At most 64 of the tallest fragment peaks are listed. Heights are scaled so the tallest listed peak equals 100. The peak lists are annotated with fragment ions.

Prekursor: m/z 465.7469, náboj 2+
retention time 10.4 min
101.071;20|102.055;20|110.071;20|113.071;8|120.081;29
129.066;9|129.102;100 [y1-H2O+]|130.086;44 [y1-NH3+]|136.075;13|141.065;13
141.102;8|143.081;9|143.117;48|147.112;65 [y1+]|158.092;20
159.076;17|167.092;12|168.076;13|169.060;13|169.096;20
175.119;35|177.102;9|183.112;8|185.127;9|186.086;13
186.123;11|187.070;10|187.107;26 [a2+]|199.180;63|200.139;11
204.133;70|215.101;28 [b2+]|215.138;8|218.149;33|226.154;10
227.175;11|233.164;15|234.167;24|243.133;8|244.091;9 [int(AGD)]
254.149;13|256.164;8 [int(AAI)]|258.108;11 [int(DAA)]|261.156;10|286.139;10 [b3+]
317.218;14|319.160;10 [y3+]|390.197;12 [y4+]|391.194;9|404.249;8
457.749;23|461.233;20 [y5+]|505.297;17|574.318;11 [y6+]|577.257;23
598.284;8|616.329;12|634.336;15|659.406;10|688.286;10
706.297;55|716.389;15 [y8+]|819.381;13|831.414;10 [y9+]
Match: VDAAIAAGDK (98%)
Calculated mass: 929.4818 Da
Intensity explained: 30%
Backbone bonds with an ion: 8 of 9
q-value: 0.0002
Observed mass: 929.479 Da
Residues the ladder does not order: G8-D9

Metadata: Peptides were generated by digestion with trypsin. Precursors were fragmented using HCD; instrument: Q Exactive HF.